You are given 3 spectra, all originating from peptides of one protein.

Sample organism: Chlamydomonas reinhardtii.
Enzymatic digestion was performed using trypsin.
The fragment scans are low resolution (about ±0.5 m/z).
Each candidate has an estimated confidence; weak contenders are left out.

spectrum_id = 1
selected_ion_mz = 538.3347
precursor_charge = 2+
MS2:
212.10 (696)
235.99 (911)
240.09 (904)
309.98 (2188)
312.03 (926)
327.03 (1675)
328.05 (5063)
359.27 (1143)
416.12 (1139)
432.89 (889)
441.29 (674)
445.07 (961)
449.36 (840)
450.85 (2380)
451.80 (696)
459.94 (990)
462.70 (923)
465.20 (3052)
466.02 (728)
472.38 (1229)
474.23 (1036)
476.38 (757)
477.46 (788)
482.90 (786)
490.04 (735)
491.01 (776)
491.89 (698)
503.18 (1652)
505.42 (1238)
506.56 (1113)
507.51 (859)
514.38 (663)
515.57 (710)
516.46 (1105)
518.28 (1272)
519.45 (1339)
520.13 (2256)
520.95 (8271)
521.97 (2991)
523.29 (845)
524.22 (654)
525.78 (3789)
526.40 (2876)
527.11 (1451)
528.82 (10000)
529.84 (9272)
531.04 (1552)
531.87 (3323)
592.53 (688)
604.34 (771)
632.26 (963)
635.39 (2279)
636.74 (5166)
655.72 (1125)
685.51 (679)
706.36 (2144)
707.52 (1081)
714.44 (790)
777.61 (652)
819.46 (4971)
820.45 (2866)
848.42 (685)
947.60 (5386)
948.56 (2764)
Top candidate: KQLAYLLAR
Confidence: firm
Annotation:
  947.60 y8
  819.46 y7
  820.45 y7 13C
  948.56 y8 13C
  635.39 y5
  706.36 y6
  472.38 y4
  359.27 y3
  707.52 y6 13C
  474.23 y8^2+
  240.09 b2-NH3
  604.34 b5
  441.29 b4

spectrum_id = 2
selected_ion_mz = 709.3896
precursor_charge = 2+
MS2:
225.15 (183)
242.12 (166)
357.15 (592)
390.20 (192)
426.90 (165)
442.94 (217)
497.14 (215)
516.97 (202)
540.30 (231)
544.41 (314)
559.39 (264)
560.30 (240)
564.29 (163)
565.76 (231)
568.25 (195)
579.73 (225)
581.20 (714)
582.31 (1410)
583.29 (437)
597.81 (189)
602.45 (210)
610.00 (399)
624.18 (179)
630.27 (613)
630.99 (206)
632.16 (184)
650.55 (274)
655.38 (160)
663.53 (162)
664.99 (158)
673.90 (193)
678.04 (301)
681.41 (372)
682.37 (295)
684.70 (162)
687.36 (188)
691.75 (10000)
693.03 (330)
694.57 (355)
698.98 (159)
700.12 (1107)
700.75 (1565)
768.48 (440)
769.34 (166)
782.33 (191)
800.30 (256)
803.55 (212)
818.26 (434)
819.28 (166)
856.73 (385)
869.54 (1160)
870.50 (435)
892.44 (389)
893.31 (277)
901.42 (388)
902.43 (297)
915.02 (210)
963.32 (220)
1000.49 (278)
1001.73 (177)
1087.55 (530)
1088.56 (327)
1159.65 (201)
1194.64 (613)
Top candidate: SATASMTSVPKPLK
Confidence: firm
Annotation:
  582.31 y5
  869.54 y8
  700.12 precursor-H2O^2+
  630.27 y12^2+
  357.15 y3
  1087.55 y10
  768.48 y7
  583.29 y5 13C
  870.50 y8 13C
  818.26 b9-H2O
  681.41 y6
  1088.56 y10 13C
  544.41 y10^2+
  1000.49 y9
  819.28 b9-H2O 13C
  769.34 y7 13C

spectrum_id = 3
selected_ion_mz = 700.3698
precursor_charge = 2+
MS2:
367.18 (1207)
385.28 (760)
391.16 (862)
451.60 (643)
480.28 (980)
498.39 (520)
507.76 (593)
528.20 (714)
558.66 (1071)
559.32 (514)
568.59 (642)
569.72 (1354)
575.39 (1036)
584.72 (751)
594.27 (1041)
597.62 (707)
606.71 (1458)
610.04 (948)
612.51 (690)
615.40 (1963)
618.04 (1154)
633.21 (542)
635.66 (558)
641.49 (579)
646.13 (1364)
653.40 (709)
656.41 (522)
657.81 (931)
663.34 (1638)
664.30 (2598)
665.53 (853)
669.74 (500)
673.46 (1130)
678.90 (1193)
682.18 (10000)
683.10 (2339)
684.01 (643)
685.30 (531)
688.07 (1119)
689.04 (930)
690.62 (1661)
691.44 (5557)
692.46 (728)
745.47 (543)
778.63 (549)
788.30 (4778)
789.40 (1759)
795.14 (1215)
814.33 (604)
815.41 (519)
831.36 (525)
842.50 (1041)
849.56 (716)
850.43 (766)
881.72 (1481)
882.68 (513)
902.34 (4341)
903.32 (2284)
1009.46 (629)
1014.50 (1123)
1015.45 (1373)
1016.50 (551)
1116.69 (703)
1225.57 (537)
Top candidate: GLLTINPYHTDR
Confidence: firm
Annotation:
  691.44 precursor-H2O^2+
  788.30 y6
  902.34 y7
  903.32 y7 13C
  615.40 y10^2+
  789.40 y6 13C
  1015.45 y8
  367.18 b4-H2O
  558.66 y9^2+
  594.27 b6-H2O
  480.28 b5-H2O
  391.16 y3
  385.28 b4
  528.20 y4
  1116.69 y9
  612.51 b6
  1009.46 b9
  1016.50 y8 13C
  1225.57 b11
  498.39 b5

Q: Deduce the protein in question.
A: 26S proteasome non-ATPase regulatory subunit 2 homolog (CHLRE_16g676197v5, A0A2K3CVU3).

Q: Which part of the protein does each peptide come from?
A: SATASMTSVPKPLK (70-83), KQLAYLLAR (281-289), GLLTINPYHTDR (761-772).

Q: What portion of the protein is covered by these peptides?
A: They cover 35 of 900 residues (4%).